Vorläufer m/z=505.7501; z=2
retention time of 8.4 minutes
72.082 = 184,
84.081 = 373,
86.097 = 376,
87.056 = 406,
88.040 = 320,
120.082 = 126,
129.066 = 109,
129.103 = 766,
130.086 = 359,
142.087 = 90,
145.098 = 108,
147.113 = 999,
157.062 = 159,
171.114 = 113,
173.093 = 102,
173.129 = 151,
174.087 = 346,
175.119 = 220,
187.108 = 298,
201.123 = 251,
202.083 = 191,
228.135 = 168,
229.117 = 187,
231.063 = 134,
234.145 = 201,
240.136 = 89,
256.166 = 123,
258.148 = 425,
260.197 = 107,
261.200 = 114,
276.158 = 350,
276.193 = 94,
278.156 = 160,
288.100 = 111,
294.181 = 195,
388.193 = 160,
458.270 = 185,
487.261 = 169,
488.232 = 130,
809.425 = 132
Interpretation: NSNNTK[Carboxymethyl]FK
P(correct): 0.35
Not ruled out: anything else 0.65
Precursor neutral mass: 1009.486 Da
Identified fragments:
y1 147.113
y2 294.181
y6 809.425
b2 202.083
y1-H2O 129.103
y1-NH3 130.086
a1 87.056
a2 174.087
Imm-K-NH3 84.081
Imm-F 120.082

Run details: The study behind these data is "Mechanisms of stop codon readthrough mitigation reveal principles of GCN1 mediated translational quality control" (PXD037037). The study covers Caenorhabditis elegans and Homo sapiens. The peptides come from proteins digested with trypsin. Tandem mass spectra were obtained on Q Exactive HF by means of HCD fragmentation.